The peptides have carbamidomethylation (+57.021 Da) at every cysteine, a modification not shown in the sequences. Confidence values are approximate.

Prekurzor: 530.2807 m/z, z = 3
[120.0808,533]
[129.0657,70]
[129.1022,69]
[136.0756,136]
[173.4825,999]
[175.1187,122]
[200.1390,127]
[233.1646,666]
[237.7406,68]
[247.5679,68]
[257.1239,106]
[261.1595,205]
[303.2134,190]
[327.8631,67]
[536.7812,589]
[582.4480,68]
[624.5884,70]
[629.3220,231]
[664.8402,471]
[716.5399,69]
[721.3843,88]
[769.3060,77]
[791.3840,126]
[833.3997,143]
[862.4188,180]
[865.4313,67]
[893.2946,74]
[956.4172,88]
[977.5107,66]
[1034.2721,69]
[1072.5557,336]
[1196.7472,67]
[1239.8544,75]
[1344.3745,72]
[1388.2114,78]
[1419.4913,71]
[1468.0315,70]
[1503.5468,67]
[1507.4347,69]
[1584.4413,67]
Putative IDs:
1) FLAGQPLANVCDKR (99%)
Monoisotopic mass: 1587.8191 Da
Error: +0.7 ppm
Matched intensity: 57%
Bond coverage: 8 of 13
Species: Chlamydomonas reinhardtii
Stretches of unproven order: G4-Q5, P6-L7, N9-D12
Peak labels: 120.0808 is Imm-F, 129.0657 is AG internal, 175.1187 is y_1, 233.1646 is a_2, 257.1239 is AGQ internal, 261.1595 is b_2, 303.2134 is y_2, 536.7812 is y_9^2, 629.3220 is y_11^2, 664.8402 is y_12^2, 721.3843 is y_13^2, 791.3840 is y_6, 862.4188 is y_7, 1072.5557 is y_9

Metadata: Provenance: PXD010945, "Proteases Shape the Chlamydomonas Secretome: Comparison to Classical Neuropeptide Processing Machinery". The biological material was derived from Chlamydomonas reinhardtii. Sample details: material: soluble secretome of mating gametes; extract: SDS-PAGE gel slice, tryptic digest. Digest: trypsin. Which instrument and fragmentation? Orbitrap Fusion and HCD.